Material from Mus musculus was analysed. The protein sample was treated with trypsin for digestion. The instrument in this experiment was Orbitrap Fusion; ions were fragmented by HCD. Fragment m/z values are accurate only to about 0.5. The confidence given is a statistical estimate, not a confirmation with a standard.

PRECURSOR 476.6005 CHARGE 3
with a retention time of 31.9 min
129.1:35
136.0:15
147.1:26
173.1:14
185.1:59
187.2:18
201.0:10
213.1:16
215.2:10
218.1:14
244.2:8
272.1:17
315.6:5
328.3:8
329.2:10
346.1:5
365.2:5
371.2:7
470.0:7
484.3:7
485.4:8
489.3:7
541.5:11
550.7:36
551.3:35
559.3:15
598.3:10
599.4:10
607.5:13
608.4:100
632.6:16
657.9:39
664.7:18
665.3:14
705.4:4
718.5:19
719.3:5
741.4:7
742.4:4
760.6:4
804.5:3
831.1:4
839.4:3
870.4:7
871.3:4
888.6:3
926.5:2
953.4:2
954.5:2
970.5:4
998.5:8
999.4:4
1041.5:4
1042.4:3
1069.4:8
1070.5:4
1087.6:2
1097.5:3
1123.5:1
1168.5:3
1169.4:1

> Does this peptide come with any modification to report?
No, there is none to report.

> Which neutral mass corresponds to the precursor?
1426.780 Da = 3 × (m/z − 1.00728).

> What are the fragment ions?
y1 = 147.1 | y2 = 218.1 | y3 = 346.1 | y9++ = 550.7 | y10++ = 608.4 | y11++ = 657.9 | b2 = 213.1 | b3 = 328.3 | b7 = 839.4 | b8 = 953.4 | y1-H2O = 129.1 | y2-NH3 = 201.0 | y3-NH3 = 329.2 | y8-NH3 = 970.5 | y8-H2O++ = 485.4 | b11-H2O++ = 632.6 | a2 = 185.1

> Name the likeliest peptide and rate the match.
LVDIRELNEQAK
P(correct): 99%
Could also be: none

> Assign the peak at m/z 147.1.
The identity of the m/z 147.1 peak is y1: the last residue (K), charge 1+.

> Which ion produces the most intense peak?
mz=608.4; ion=y10++; description=the last 10 residues (DIRELNEQAK), charge 2+

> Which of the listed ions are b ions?
b2, b3, b7 and b8.